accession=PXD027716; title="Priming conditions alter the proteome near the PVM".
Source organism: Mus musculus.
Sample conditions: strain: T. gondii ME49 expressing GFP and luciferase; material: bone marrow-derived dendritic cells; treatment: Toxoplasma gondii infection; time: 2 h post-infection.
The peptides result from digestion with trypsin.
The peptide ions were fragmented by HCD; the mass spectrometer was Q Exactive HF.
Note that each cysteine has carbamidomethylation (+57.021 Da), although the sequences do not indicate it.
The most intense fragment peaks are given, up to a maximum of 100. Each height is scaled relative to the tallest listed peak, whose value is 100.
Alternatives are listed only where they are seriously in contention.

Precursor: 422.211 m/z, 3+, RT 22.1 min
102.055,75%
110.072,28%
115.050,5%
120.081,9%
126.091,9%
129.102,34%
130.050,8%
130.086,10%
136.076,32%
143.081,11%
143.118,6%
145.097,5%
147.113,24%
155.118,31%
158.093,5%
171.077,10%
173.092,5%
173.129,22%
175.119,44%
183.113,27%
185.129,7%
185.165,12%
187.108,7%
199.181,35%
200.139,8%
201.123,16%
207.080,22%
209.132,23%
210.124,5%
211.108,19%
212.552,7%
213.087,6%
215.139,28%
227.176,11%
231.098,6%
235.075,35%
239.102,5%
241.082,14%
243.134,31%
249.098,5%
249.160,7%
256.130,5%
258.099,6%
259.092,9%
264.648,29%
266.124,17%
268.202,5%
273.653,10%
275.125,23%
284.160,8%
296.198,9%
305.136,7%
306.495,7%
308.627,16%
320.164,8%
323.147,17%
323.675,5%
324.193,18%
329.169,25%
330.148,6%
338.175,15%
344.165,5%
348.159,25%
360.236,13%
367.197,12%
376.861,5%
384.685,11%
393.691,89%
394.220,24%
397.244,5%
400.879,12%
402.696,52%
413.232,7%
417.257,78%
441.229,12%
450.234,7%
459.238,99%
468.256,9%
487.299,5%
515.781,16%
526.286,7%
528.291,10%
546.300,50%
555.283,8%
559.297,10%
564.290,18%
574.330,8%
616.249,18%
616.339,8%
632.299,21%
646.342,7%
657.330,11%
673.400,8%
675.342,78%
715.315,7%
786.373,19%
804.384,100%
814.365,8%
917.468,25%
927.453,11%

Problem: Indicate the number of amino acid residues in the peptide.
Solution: 11 amino acid residues.

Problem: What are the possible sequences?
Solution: M[Oxidation]SLIEEEGGKR
Probability: 0.99
Close rivals: none close

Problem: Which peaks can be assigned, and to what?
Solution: 102.055 [immonium E], 115.050 [int. GG], 158.093 [y1-NH3], 171.077 [b2-CH4SO], 173.129 [int. SL-CO], 175.119 [y1], 183.113 [int. SL-H2O], 199.181 [int. LI-CO], 201.123 [int. SL], 207.080 [a2], 209.132 [y4^2], 215.139 [int. IE-CO], 227.176 [int. LI], 231.098 [int. EE-CO], 235.075 [b2], 241.082 [int. EE-H2O], 243.134 [int. IE], 259.092 [int. EE], 264.648 [y5-H2O^2], 273.653 [y5^2], 284.160 [b3-CH4SO], 306.495 [y8^3], 320.164 [a3], 329.169 [y6-H2O^2], 330.148 [b3-H2O], 338.175 [y6^2], 348.159 [b3], 360.236 [y3], 393.691 [y7-H2O^2], 397.244 [b4-CH4SO], 400.879 [parent-CH4SO^3], 402.696 [y7^2], 417.257 [y4], 450.234 [y8-H2O^2], 459.238 [y8^2], 515.781 [y9^2], 526.286 [b5-CH4SO], 528.291 [y5-H2O], 546.300 [y5], 559.297 [y10^2], 657.330 [y6-H2O], 675.342 [y6], 786.373 [y7-H2O], 804.384 [y7], 917.468 [y8]